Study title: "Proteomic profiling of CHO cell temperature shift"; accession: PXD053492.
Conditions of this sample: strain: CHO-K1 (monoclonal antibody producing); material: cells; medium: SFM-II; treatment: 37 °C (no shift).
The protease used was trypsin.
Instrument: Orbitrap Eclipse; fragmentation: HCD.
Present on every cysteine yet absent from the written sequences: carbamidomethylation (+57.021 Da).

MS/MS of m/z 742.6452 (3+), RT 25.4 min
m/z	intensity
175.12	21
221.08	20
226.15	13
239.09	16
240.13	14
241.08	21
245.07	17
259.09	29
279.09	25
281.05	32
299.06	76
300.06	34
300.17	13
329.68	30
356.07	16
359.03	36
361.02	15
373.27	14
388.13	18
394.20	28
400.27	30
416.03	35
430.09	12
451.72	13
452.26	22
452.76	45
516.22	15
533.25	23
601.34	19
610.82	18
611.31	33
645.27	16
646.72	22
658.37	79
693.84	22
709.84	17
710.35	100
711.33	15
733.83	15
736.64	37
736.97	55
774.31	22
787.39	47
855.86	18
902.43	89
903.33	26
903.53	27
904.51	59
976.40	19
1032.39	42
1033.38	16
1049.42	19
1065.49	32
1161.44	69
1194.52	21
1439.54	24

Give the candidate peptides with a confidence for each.
KEEEEEEEEYDEGSNPKR - 0.99

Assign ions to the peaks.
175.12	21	y1+
221.08	20	?
226.15	13	PK internal
239.09	16	?
240.13	14	b2-H2O+
241.08	21	EE-H2O internal
245.07	17	DE internal
259.09	29	EE internal
279.09	25	YD internal
281.05	32	?
299.06	76	?
300.06	34	?
300.17	13	?
329.68	30	y6++
356.07	16	?
359.03	36	?
361.02	15	?
373.27	14	?
388.13	18	EEE internal
394.20	28	y7++
400.27	30	y3+
416.03	35	?
430.09	12	?
451.72	13	y8++
452.26	22	?
452.76	45	?
516.22	15	b4+
533.25	23	y9++
601.34	19	y5+
610.82	18	?
611.31	33	?
645.27	16	b5+
646.72	22	?
658.37	79	y6+
693.84	22	?
709.84	17	?
710.35	100	?
711.33	15	?
733.83	15	?
736.64	37	prec-H2O+++
736.97	55	prec-NH3+++
774.31	22	b6+
787.39	47	y7+
855.86	18	y14++
902.43	89	y8+
903.33	26	?
903.53	27	?
904.51	59	?
976.40	19	y16-NH3++
1032.39	42	b8+
1033.38	16	?
1049.42	19	y17++
1065.49	32	y9+
1161.44	69	b9+
1194.52	21	y10+
1439.54	24	b11+

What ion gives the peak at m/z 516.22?
That peak, m/z 516.22, is b4+: the first 4 residues (KEEE), charge 1+.

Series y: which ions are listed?
y1, y3, y5, y6, y7, y8, y9, y10, y14 and y17.

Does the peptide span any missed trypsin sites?
2, namely after K1 and K17.